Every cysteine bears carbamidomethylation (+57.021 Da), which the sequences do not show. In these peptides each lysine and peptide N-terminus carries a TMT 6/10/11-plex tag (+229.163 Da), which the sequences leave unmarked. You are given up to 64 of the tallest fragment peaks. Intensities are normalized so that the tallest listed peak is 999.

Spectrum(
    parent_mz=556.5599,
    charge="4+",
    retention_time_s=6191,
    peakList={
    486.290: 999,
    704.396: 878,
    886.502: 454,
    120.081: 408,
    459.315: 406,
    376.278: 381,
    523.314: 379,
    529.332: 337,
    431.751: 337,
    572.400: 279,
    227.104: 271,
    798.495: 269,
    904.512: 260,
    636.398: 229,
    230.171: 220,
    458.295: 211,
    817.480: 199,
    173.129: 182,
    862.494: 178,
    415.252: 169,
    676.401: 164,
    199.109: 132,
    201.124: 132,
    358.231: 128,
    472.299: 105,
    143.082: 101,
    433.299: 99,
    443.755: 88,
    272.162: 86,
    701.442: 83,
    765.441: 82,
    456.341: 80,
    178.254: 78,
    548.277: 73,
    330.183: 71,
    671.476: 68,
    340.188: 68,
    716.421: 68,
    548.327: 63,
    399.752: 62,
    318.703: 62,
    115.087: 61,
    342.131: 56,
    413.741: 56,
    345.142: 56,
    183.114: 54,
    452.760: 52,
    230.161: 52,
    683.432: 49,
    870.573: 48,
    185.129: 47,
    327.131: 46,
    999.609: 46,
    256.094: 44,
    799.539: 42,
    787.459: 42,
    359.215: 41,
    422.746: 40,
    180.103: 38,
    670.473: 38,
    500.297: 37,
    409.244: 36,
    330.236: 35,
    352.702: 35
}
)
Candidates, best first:
* QGAAFLSIAASDPELM(+15.99)K: 99%
Elemental formula: C93[13C]8H165N21[15N]2O30S
Error: +3.7 ppm
Cleavages seen: 11 of 16
Protein's organism: Desulfitobacterium hafniense
Observed mass: 2222.210 Da
Residues the ladder does not order: A4-F5, I8-D12
Fragment matches: 115.09 int AA-CO, 120.08 Imm-F, 143.08 int AA, 173.13 int LS-CO, 183.11 int LS-H2O, 185.13 int IA, 199.11 int PE-CO, 201.12 int LS, 227.10 int PE, 230.17 whole tag, 272.16 int SIA, 318.70 y3 2+, 330.24 a1, 340.19 int PEL, 342.13 int DPE, 345.14 int AASD, 358.23 b1, 376.28 y1, 399.75 y5-CH4SO 2+, 415.25 b2, 422.75 y5-H2O 2+, 431.75 y5 2+, 458.30 a3, 459.32 y2-CH4SO, 486.29 b3, 523.31 y2, 572.40 y3-CH4SO, 636.40 y3, 676.40 a5, 701.44 y4-CH4SO, 704.40 b5, 765.44 y4, 798.50 y5-CH4SO, 817.48 b6, 862.49 y5, 886.50 b7-H2O, 904.51 b7

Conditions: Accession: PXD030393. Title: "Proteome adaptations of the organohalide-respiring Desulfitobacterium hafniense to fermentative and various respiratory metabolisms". Species of origin: Desulfitobacterium hafniense DCB-2. Experimental condition: strain: DCB-2; material: cells; extract: OFF-Gel peptide fraction; fraction: 02. Proteins were digested with trypsin. Mass spectrometer Orbitrap Fusion Lumos, fragmentation HCD.